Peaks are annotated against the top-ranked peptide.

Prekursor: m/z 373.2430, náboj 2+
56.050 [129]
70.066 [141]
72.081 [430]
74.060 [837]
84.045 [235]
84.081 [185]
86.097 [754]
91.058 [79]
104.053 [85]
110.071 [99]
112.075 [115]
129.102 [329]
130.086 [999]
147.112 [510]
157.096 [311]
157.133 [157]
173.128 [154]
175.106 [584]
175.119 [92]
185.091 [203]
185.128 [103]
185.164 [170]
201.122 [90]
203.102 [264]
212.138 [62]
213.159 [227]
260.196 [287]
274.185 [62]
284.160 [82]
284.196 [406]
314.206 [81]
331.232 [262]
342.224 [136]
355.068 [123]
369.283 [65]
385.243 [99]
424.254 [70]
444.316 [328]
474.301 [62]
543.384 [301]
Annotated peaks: 74.06 is a(1) | 84.08 is imm K-NH3 | 86.10 is imm L/I | 129.10 is y(1)-H2O | 130.09 is y(1)-NH3 | 147.11 is y(1) | 175.11 is a(2) | 185.09 is b(2)-H2O | 203.10 is b(2) | 260.20 is y(2) | 284.20 is int GII | 314.21 is y(6)-NH3++ | 385.24 is int TGII | 543.38 is y(5)
Sequences that fit:
#1 TTGIILK - 75%
#2 none of these - 25%
Observed mass: 744.471 Da

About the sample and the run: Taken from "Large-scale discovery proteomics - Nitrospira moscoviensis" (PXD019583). The sample originates from Nitrospira moscoviensis. Protein digestion was performed with trypsin. Instrument of acquisition: Q Exactive.